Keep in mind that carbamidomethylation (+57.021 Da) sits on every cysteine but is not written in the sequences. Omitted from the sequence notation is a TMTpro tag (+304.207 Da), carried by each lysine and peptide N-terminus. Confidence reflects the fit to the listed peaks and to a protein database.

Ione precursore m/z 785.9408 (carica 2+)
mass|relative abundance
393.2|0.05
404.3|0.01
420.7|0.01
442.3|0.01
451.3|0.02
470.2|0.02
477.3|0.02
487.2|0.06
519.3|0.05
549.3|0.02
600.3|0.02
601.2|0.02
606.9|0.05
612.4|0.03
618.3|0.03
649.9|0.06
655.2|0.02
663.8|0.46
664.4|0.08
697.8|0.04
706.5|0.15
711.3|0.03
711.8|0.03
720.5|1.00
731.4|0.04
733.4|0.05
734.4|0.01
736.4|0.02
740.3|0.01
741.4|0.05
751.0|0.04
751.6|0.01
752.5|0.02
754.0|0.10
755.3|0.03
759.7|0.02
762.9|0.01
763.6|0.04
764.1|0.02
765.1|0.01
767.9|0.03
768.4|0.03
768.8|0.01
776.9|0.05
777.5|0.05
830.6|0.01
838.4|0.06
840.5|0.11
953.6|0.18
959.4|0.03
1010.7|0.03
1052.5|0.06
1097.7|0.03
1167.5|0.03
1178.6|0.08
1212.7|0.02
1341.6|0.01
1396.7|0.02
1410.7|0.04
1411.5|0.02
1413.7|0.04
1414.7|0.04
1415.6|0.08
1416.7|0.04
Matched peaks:
b3: 612.4
y6: 618.3
b10++: 663.8
b11++: 720.5
y7: 731.4
b4: 741.4
b5: 840.5
b6: 953.6
y9: 959.4
b7: 1010.7
b8: 1097.7
b9: 1212.7
ID: HAVEVLGSDNIL
Confidence: near certain, 99%
Modified residues: only the fixed ones
Formula: C63[13C]7H116N16[15N]2O22
Share of listed intensity explained: 52%
Backbone bonds with an ion: 9 of 11
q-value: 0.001
Observed mass: 1569.867 Da
Peptide ends: one end was not made by the enzyme

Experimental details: The sample derives from Streptomyces formicae. Conditions of this sample: material: whole-cell biomass; medium: SFM agar; time: 5 days growth. Protein digestion was performed with trypsin. The peptide ions were fragmented by CID; the mass spectrometer was Orbitrap Eclipse. Low-resolution MS/MS; allow 0.5 m/z on fragment masses.